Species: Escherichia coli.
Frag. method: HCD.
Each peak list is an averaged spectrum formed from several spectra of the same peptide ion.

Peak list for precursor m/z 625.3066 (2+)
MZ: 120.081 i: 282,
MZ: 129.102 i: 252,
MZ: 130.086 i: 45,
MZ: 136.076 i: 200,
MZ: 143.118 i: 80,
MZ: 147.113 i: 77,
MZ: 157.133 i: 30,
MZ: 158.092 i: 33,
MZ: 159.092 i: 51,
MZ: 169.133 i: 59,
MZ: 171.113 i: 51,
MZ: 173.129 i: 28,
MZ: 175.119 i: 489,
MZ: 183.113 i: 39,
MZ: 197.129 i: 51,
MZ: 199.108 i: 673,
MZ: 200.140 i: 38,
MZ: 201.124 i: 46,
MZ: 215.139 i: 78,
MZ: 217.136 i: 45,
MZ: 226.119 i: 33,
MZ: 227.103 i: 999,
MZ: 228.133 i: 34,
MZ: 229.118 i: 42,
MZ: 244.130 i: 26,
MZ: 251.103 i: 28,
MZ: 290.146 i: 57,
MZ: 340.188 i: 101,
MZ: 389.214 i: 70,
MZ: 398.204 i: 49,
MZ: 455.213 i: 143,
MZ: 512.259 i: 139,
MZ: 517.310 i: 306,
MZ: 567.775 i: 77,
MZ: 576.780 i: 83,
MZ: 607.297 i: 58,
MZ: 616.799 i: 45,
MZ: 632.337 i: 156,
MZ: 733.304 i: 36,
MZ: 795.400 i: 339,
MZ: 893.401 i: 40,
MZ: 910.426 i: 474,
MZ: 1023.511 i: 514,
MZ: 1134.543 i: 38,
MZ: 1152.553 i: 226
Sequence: PEIDYDKVDR
Match probability: 0.99
Species: Escherichia coli
Explained peaks: 136.076 is imm Y; 158.092 is y1-NH3; 175.119 is y1; 199.108 is a2; 201.124 is int. ID-CO; 227.103 is b2; 229.118 is int. ID; 244.130 is int. DK; 290.146 is y2; 340.188 is b3; 389.214 is y3; 398.204 is y6++; 455.213 is b4; 512.259 is y8++; 517.310 is y4; 567.775 is y9-H2O++; 576.780 is y9++; 616.799 is precursor-NH3++; 632.337 is y5; 733.304 is b6; 795.400 is y6; 893.401 is y7-NH3; 910.426 is y7; 1023.511 is y8; 1134.543 is y9-H2O; 1152.553 is y9